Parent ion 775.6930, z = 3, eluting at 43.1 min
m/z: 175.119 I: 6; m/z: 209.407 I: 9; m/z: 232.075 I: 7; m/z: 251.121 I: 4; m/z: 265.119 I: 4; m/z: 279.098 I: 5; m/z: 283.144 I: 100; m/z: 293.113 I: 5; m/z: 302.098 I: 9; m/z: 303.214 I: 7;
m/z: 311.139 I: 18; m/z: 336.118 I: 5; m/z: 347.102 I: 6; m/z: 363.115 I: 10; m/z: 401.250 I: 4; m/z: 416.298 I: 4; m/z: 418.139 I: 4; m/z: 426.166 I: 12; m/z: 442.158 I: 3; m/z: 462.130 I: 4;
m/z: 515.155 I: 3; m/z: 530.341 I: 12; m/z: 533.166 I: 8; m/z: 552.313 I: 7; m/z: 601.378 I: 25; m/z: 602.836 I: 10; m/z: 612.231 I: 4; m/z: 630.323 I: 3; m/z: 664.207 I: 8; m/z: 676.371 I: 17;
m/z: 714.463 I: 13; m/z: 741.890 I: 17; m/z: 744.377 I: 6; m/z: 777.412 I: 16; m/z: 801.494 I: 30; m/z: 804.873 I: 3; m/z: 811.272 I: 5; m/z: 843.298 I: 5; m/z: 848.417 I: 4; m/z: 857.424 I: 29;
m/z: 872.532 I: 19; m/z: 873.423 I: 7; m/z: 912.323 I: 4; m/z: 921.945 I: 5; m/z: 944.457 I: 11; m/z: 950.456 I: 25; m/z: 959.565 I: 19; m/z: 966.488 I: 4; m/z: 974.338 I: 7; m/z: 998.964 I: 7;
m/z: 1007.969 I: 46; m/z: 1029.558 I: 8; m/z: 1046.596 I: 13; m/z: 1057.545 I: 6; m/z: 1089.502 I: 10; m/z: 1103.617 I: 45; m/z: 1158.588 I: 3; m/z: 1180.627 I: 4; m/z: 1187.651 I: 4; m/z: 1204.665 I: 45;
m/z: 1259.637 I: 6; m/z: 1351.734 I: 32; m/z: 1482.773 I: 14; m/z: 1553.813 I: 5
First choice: FYN[+0.9840]GEC[+57.0215]AMFTGSSASLANIRK (secure, 99%)
Theoretical neutral mass: 2324.0566 Da | Error: +0.3 ppm | Explained intensity: 84% | Bond coverage: 19 of 20 | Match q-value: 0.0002 | Residues whose order the peaks leave open: R20-K21
Assignments:
m/z: 175.119 I: 6 annotation: ?; m/z: 209.407 I: 9 annotation: ?; m/z: 232.075 I: 7 annotation: int C[+57.0215]A; m/z: 251.121 I: 4 annotation: ?; m/z: 265.119 I: 4 annotation: ?; m/z: 279.098 I: 5 annotation: int YN[+0.9840]; m/z: 283.144 I: 100 annotation: a2; m/z: 293.113 I: 5 annotation: ?; m/z: 302.098 I: 9 annotation: int N[+0.9840]GE; m/z: 303.214 I: 7 annotation: y2;
m/z: 311.139 I: 18 annotation: b2; m/z: 336.118 I: 5 annotation: int YN[+0.9840]G; m/z: 347.102 I: 6 annotation: int GEC[+57.0215]; m/z: 363.115 I: 10 annotation: int C[+57.0215]AM; m/z: 401.250 I: 4 annotation: y7^2+; m/z: 416.298 I: 4 annotation: y3; m/z: 418.139 I: 4 annotation: int GEC[+57.0215]A; m/z: 426.166 I: 12 annotation: b3; m/z: 442.158 I: 3 annotation: ?; m/z: 462.130 I: 4 annotation: int N[+0.9840]GEC[+57.0215];
m/z: 515.155 I: 3 annotation: ?; m/z: 530.341 I: 12 annotation: y4; m/z: 533.166 I: 8 annotation: ?; m/z: 552.313 I: 7 annotation: y11^2+; m/z: 601.378 I: 25 annotation: y5; m/z: 602.836 I: 10 annotation: y12^2+; m/z: 612.231 I: 4 annotation: b5; m/z: 630.323 I: 3 annotation: ?; m/z: 664.207 I: 8 annotation: ?; m/z: 676.371 I: 17 annotation: y13^2+;
m/z: 714.463 I: 13 annotation: y6; m/z: 741.890 I: 17 annotation: y14^2+; m/z: 744.377 I: 6 annotation: ?; m/z: 777.412 I: 16 annotation: y15^2+; m/z: 801.494 I: 30 annotation: y7; m/z: 804.873 I: 3 annotation: ?; m/z: 811.272 I: 5 annotation: ?; m/z: 843.298 I: 5 annotation: b7; m/z: 848.417 I: 4 annotation: y16-H2O^2+; m/z: 857.424 I: 29 annotation: y16^2+;
m/z: 872.532 I: 19 annotation: y8; m/z: 873.423 I: 7 annotation: ?; m/z: 912.323 I: 4 annotation: ?; m/z: 921.945 I: 5 annotation: y17^2+; m/z: 944.457 I: 11 annotation: ?; m/z: 950.456 I: 25 annotation: y18^2+; m/z: 959.565 I: 19 annotation: y9; m/z: 966.488 I: 4 annotation: ?; m/z: 974.338 I: 7 annotation: b8; m/z: 998.964 I: 7 annotation: y19-H2O^2+;
m/z: 1007.969 I: 46 annotation: y19^2+; m/z: 1029.558 I: 8 annotation: ?; m/z: 1046.596 I: 13 annotation: y10; m/z: 1057.545 I: 6 annotation: ?; m/z: 1089.502 I: 10 annotation: y20^2+; m/z: 1103.617 I: 45 annotation: y11; m/z: 1158.588 I: 3 annotation: ?; m/z: 1180.627 I: 4 annotation: ?; m/z: 1187.651 I: 4 annotation: ?; m/z: 1204.665 I: 45 annotation: y12;
m/z: 1259.637 I: 6 annotation: ?; m/z: 1351.734 I: 32 annotation: y13; m/z: 1482.773 I: 14 annotation: y14; m/z: 1553.813 I: 5 annotation: y15

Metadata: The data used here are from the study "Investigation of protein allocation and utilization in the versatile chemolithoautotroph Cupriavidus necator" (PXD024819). Sample source (organism): Cupriavidus necator H16. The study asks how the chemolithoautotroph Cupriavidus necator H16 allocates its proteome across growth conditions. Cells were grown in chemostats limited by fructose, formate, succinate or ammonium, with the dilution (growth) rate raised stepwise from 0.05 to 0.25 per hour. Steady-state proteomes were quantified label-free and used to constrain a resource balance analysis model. Recorded for this sample: strain: H16 (DSM 428); genome: GCA_000009285.2; material: whole cells; setting: chemostat steady state; medium: minimal medium, ammonium limitation (fructose carbon source); dilution rate: 0.20 per hour. Digestion protease: trypsin. Data were collected with HCD fragmentation on Q Exactive HF.